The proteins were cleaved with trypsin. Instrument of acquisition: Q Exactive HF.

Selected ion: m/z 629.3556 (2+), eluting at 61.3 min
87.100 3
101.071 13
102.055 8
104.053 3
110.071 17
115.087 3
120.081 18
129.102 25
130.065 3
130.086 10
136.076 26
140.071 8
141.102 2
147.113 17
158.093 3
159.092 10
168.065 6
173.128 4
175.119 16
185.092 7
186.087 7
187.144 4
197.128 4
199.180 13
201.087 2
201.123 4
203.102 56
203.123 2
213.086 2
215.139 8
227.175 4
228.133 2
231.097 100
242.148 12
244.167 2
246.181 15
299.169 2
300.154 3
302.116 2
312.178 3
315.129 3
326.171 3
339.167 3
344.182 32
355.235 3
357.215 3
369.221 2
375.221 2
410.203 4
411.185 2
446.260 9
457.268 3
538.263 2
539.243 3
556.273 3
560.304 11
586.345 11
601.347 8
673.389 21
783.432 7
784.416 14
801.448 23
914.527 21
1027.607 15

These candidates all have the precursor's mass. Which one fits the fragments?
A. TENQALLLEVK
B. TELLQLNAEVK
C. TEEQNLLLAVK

The peptide is TELLQLNAEVK (B).

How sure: 0.99
Peak labels:
147.113: y1
246.181: y2
375.221: y3
446.260: y4
560.304: y5
673.389: y6
801.448: y7
914.527: y8
1027.607: y9
231.097: b2
344.182: b3
457.268: b4
129.102: y1-H2O
130.086: y1-NH3
357.215: y3-H2O
783.432: y7-H2O
784.416: y7-NH3
213.086: b2-H2O
326.171: b3-H2O
203.102: a2
158.093: int. NA-CO
186.087: int. NA
199.180: int. LL-CO
201.087: int. AE
227.175: int. LL
228.133: int. LN
242.148: int. LQ
299.169: int. LNA
300.154: int. AEV
315.129: int. NAE
355.235: int. LLQ
101.071: imm. Q
102.055: imm. E